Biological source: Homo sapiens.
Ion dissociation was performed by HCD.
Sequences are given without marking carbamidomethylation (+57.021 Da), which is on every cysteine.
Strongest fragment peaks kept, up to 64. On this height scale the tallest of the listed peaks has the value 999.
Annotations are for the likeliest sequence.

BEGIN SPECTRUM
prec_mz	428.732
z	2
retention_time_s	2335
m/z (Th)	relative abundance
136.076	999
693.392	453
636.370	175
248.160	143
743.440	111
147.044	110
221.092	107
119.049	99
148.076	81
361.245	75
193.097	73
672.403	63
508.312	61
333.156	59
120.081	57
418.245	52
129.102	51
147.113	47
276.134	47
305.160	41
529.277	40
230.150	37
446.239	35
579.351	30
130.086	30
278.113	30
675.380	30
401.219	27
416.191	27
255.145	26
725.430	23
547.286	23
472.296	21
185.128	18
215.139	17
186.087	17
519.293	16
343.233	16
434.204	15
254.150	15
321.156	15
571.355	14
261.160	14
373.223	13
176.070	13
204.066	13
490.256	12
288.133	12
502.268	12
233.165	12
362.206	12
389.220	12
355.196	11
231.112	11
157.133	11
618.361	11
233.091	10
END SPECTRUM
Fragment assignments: 147.113 y1 +K | 248.160 y2 +T | 361.245 y3 +L | 508.312 y4 +F | 579.351 y5 +A | 636.370 y6 +G | 693.392 y7 +G | 221.092 b2 +YG | 278.113 b3 +G | 129.102 y1-H2O | 130.086 y1-NH3 | 230.150 y2-H2O | 343.233 y3-H2O | 618.361 y6-H2O | 675.380 y7-H2O | 193.097 a2 | 186.087 internal GGA | 215.139 internal LT | 233.165 internal FL-CO | 261.160 internal FL | 276.134 internal GAF | 333.156 internal GGAF | 362.206 internal FLT | 389.220 internal GAFL | 120.081 Imm-F | 136.076 Imm-Y
Top hit: YGGAFLTK (very strong, 99%)
Source protein: Retinol dehydrogenase 5 (RDH5, Q92781)
Protein positions: 237-244
Precursor neutral mass: 855.449 Da